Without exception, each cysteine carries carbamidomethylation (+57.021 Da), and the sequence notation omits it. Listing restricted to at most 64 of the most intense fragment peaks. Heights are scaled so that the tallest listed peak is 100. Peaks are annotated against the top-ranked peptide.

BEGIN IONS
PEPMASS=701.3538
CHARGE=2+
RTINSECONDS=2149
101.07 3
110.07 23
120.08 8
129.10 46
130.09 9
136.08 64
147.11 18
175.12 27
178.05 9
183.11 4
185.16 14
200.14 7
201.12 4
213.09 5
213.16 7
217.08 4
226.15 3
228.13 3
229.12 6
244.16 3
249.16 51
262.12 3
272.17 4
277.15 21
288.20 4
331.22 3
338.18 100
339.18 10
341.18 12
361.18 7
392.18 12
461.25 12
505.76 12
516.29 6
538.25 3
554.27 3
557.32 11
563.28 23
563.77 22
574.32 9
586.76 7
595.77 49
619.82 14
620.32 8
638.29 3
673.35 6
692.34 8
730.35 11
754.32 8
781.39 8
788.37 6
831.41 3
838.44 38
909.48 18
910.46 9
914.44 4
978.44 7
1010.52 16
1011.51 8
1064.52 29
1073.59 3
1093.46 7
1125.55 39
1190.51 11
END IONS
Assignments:
- 136.08: imm. Y
- 175.12: y(1)
- 201.12: internal LD-CO
- 217.08: internal DT
- 229.12: internal LD
- 249.16: a(2)
- 277.15: b(2)
- 338.18: y(2)
- 392.18: b(3)
- 505.76: y(9)^2+
- 554.27: y(10)-H2O^2+
- 563.28: y(10)^2+
- 619.82: y(11)^2+
- 692.34: prec-H2O^2+
- 838.44: y(7)
- 909.48: y(8)
- 1010.52: y(9)
- 1064.52: b(10)
- 1125.55: y(10)
Suggested sequence: YLDTAGSKLDYR
Confidence in the match: 0.99
Mods: none
Molecular formula: C62H96N16O21
Monoisotopic mass: 1400.6936 Da
Precursor mass error: -0.4 ppm
Cleavages seen: 7 of 11
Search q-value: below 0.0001
From protein: W2 domain-containing protein (100115368, A0A7M7LUF7)
Species: Nasonia vitripennis

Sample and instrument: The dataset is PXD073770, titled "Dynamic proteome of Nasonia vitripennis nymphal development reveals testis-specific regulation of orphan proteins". In terms of species, the sample is from Nasonia vitripennis. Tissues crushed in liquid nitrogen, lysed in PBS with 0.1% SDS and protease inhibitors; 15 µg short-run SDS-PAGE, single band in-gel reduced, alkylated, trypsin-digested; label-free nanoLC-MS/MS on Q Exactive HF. Peptides were produced with trypsin as the protease. The mass spectrometer was Q Exactive HF.